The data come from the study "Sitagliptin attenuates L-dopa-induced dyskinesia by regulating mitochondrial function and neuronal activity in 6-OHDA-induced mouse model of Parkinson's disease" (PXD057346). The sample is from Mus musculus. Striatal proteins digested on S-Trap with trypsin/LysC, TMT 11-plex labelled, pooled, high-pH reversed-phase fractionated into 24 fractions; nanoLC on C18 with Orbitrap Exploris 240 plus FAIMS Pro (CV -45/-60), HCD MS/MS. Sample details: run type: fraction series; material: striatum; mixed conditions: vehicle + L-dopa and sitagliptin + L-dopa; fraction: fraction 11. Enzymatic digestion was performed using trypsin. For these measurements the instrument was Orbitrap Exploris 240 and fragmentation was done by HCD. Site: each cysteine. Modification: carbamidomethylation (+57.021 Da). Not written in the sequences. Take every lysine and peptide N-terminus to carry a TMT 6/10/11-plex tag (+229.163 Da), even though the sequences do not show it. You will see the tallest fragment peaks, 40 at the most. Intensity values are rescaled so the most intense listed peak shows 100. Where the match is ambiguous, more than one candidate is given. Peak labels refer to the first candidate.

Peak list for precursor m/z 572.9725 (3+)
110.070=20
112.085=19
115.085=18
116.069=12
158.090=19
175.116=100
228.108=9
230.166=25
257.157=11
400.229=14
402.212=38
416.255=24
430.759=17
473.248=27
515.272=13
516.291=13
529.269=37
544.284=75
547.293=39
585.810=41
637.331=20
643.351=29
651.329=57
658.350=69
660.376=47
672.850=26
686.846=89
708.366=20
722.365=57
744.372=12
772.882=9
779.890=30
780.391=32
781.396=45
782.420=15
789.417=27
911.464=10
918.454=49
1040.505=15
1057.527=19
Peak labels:
- y(1), 175.116
- y(4), 416.255
- y(5), 547.293
- y(6), 660.376
- y(7), 789.417
- y(8), 918.454
- y(12)(2+), 658.350
- b(2), 402.212
- b(3), 473.248
- b(4), 544.284
- b(5), 643.351
- b(6)(2+), 400.229
- b(8), 1057.527
- b(8)(2+), 529.269
- b(9)(2+), 585.810
- b(10)(2+), 651.329
- b(11)(2+), 686.846
- b(12)(2+), 722.365
- y(1)-NH3, 158.090
- y(2)-NH3, 257.157
- b(6)-NH3, 782.420
- b(7)-NH3, 911.464
- b(8)-NH3, 1040.505
- a(4), 516.291
- immonium R-NH3, 112.085
- whole tag, 230.166
Candidate: GDAAVREELMAAVR (very high)
Mass error: -13.7 ppm
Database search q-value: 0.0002
Protein match: 26S proteasome non-ATPase regulatory subunit 6 (Psmd6, Q99JI4)
Taxon: Mus musculus
Neutral mass: 1715.896 Da
Residues whose order the peaks leave open: G1-D2